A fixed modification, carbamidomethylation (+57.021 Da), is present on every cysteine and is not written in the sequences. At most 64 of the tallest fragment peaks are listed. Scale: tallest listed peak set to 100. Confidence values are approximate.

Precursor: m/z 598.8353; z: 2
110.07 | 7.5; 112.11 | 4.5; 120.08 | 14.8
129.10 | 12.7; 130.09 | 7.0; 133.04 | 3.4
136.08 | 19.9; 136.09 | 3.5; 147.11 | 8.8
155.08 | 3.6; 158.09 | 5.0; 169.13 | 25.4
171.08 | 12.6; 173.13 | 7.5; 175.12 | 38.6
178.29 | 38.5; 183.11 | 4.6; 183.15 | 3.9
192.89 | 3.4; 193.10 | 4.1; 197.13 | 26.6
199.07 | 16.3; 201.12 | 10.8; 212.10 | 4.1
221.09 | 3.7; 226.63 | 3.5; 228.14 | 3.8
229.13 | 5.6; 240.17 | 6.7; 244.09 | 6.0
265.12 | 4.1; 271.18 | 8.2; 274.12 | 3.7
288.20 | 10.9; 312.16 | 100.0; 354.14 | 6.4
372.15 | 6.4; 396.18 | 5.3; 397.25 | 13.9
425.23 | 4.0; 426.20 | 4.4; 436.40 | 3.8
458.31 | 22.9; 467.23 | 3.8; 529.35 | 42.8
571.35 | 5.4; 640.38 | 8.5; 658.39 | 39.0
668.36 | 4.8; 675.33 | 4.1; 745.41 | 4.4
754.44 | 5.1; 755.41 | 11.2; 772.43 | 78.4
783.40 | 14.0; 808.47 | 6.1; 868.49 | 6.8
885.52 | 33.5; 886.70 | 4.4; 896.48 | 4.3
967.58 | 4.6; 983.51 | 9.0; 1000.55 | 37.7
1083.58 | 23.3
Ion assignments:
a1 112.11
y1-NH3 158.09
a2 169.13
y1 175.12
b2 197.13
LN internal 228.14
NE internal 244.09
y2-NH3 271.18
y2 288.20
b3 312.16
NEAG internal 372.15
y4 458.31
y5 529.35
y6-H2O 640.38
y6 658.39
y7-NH3 755.41
y7 772.43
y8-NH3 868.49
y8 885.52
y9-NH3 983.51
y9 1000.55
Call: [Delta:H(2)C(2)]-LGDLNEAGILR
Confidence: weak
Precursor neutral mass: 1195.656 Da

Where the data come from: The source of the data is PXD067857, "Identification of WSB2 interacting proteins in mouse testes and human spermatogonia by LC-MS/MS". Organisms in this study: Homo sapiens and Mus musculus. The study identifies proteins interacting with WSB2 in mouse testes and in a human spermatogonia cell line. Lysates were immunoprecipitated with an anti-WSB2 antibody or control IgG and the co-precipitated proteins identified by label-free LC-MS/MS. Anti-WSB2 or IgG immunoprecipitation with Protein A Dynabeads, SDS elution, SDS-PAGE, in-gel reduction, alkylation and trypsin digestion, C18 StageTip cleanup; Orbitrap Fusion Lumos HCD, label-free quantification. Sample details: material: testis lysate; treatment: anti-WSB2 pull-down. The protease here was trypsin. Acquisition was done on Orbitrap Fusion Lumos. Charge deconvolution was applied to those fragments whose charge was readable.